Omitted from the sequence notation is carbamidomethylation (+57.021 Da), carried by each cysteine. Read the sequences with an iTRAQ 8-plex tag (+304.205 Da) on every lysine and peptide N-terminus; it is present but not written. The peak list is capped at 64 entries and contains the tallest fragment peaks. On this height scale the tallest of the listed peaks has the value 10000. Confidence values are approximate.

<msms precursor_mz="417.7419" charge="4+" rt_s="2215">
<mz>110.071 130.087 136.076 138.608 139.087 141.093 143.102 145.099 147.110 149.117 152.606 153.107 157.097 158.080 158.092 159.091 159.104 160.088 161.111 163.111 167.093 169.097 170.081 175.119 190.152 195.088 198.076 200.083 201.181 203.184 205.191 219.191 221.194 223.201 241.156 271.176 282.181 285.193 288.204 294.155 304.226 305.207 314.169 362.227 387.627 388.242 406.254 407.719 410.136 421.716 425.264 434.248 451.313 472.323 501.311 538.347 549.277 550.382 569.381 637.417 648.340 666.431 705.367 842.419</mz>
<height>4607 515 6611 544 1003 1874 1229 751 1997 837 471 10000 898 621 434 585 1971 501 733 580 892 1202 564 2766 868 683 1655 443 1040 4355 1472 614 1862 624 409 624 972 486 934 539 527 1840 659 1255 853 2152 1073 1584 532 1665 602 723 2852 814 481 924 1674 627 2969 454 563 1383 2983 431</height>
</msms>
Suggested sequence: EDVGHYIVK
Estimated probability: 99%
Mods: only the fixed ones | Theoretical neutral mass: 1666.9504 Da | Precursor error: -7.1 ppm | Explained intensity: 29% | Backbone bonds with an ion: 7 of 8 | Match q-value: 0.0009 | Observed mass: 1666.938 Da | Stretches of unproven order: Y6-I7
Fragment matches:
- 451.313: y1
- 550.382: y2
- 434.248: b1
- 549.277: b2
- 648.340: b3
- 705.367: b4
- 842.419: b5
- 421.716: b5²⁺
- 406.254: a1
- 294.155: int(VGH)
- 110.071: Imm-H
- 136.076: Imm-Y
- 305.207: cleaved tag

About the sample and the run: Origin (species): Sus scrofa domesticus. Conditions of this sample: run type: fraction series; strain: Duroc x Landrace x Large White crossbred; material: longissimus dorsi skeletal muscle; multiplexed diets: control (1.31% lysine), lysine deficiency (0.83% lysine), lysine rescue, pooled reference; fraction: 10. The protease here was trypsin. Tandem mass spectra were obtained on Orbitrap Fusion by means of HCD fragmentation.